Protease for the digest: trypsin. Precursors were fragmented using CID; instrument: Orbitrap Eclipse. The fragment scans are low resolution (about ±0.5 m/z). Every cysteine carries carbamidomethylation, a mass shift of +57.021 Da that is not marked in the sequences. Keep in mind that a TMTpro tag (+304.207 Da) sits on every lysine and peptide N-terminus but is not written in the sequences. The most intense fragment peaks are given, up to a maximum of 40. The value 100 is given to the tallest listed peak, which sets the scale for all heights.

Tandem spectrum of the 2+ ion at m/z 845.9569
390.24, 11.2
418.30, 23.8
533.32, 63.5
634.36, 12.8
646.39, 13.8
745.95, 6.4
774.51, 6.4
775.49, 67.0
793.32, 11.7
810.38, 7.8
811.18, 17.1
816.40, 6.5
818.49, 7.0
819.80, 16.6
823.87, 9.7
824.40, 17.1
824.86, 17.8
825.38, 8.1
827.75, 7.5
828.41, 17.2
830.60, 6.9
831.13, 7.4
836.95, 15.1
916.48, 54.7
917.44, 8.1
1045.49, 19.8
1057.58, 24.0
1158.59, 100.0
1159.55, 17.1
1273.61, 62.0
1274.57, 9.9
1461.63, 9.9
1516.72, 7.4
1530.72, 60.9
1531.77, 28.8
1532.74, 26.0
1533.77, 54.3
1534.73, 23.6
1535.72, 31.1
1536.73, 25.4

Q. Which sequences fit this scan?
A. IDLEAPNPFGGTR - firm, 99%

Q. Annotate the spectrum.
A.
  390.24 y_4
  634.36 y_6
  916.48 y_9
  1045.49 y_10
  1158.59 y_11
  1273.61 y_12
  418.30 b_1
  533.32 b_2
  646.39 b_3
  775.49 b_4
  1057.58 b_7
  1516.72 b_12
  818.49 a_5
  828.41 y_8-NH3 or b_5-H2O
  836.95 parent-H2O^2
  917.44 y_9+i
  1159.55 y_11+i
  1274.57 y_12+i

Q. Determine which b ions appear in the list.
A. b1, b2, b3, b4, b7 and b12.